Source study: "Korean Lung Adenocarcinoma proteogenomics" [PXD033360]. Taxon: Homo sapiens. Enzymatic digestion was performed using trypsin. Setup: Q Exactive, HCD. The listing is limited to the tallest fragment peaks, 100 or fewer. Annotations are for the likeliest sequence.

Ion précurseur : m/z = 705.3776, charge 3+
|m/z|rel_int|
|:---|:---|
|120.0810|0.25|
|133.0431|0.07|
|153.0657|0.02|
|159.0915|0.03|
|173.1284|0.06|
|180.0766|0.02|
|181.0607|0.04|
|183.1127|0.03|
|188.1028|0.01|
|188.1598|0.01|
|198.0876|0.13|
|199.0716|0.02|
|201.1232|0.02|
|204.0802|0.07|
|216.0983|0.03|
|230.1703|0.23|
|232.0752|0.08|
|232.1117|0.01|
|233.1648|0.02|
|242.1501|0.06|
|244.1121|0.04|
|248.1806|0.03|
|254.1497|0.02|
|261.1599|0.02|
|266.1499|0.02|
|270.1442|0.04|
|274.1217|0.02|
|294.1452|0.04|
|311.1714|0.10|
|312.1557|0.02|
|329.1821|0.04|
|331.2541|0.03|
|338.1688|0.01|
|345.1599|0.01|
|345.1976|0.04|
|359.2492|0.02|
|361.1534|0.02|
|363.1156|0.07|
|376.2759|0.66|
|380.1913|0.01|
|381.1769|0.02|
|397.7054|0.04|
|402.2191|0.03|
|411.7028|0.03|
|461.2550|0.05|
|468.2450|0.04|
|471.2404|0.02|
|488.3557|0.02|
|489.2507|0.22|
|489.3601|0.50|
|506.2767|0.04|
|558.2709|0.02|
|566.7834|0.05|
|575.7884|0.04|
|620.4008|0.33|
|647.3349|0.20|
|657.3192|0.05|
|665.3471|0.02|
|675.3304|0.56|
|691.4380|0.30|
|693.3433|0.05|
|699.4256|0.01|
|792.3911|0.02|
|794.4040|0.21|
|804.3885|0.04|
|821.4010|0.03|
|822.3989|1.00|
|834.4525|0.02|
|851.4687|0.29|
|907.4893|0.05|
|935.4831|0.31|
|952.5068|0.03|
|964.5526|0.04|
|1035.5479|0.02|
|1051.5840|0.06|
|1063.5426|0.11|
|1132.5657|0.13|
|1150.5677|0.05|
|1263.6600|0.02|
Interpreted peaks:
y1 +K(+229.16): 376.2759
y2 +L: 489.3601
y3 +M: 620.4008
y4 +A: 691.4380
y5 +C(+57.02): 851.4687
y6 +L: 964.5526
y7 +S: 1051.5840
b1 +(+229.16)-D: 345.1976
b2 +G: 402.2191
b3 +S: 489.2507
b4 +W: 675.3304
b5 +F: 822.3989
b6 +I: 935.4831
b7 +Q: 1063.5426
b8 +S: 1150.5677
b9 +L: 1263.6600
y1-17: 359.2492
b3-18: 471.2404
b4-18: 657.3192
b5-18: 804.3885
b8-18: 1132.5657
a3: 461.2550
a4: 647.3349
a5: 794.4040
a6: 907.4893
a7: 1035.5479
internal-SL-28: 173.1284
internal-SL-18: 183.1127
internal-QS-28: 188.1028
internal-QS-18: 198.0876
internal-SL: 201.1232
internal-C(+57.02)A-28: 204.0802
internal-QS: 216.0983
internal-C(+57.02)A: 232.0752
internal-FI-28: 233.1648
internal-IQ: 242.1501
internal-FI: 261.1599
internal-LC(+57.02): 274.1217
internal-IQS-18: 311.1714
internal-IQS: 329.1821
internal-LC(+57.02)A: 345.1599
internal-SLC(+57.02): 361.1534
internal-C(+57.02)AM: 363.1156
immonium F: 120.0810
immonium C(cam): 133.0431
immonium W: 159.0915
whole tag: 230.1703
Potential peptides:
1. (+229.16)-DGSWFIQSLC(+57.02)AMLK(+229.16) (confidence 99%)
Mods: a TMT 6/10/11-plex tag on the N-terminus, carbamidomethylation on C10 and a TMT 6/10/11-plex tag on K14
Calculated monoisotopic mass: 2113.1106 Da
Explained intensity: 88%
Cleavages seen: 13 of 13
Protein: Caspase-3 (CASP3, P42574)
Protein's organism: Homo sapiens
Neutral mass: 2113.111 Da
Residues whose order the peaks leave open: none